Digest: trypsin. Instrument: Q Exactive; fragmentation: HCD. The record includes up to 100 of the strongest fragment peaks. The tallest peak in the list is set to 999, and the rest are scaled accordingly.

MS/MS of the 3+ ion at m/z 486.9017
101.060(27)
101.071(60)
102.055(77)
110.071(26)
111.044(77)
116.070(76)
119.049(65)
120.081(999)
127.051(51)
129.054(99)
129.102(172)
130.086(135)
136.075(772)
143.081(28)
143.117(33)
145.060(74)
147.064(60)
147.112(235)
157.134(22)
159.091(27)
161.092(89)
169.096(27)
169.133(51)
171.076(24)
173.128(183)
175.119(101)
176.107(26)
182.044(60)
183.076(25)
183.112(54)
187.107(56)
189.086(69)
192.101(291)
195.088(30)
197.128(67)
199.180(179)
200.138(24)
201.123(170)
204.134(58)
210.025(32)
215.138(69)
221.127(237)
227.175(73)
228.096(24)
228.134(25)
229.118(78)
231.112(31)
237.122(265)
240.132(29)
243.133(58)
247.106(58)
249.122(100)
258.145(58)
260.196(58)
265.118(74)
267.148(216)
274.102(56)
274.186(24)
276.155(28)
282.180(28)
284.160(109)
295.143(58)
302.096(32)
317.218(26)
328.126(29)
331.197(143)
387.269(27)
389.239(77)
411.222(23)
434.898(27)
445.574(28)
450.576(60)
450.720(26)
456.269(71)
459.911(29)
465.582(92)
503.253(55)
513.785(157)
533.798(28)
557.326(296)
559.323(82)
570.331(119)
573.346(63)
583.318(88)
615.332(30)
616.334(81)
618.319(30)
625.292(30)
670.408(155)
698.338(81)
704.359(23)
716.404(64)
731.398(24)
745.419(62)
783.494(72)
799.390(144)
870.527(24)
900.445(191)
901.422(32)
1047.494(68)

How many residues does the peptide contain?
Peptide length = 12 residues.

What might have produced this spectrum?
YTFFTTDGHLEK
Confidence: almost certain
Close rivals: none in contention

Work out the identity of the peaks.
102.055 (imm(E)) | 110.071 (imm(H)) | 120.081 (imm(F)) | 129.102 (y1-H2O) | 130.086 (y1-NH3) | 136.075 (imm(Y)) | 147.112 (y1) | 237.122 (a2) | 247.106 (b2-H2O) | 258.145 (y2-H2O) | 265.118 (b2) | 274.102 (internal TDG) | 276.155 (y2) | 389.239 (y3) | 450.720 (y8++) | 583.318 (y5) | 698.338 (y6) | 799.390 (y7) | 900.445 (y8) | 1047.494 (y9)

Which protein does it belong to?
Transmembrane protein DDB_G0292058 (DDB_G0292058, Q54DS3, Dictyostelium discoideum), residues 45 to 56.

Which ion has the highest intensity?
The ion at m/z 120.081 is imm(F), corresponding to the immonium ion of phenylalanine.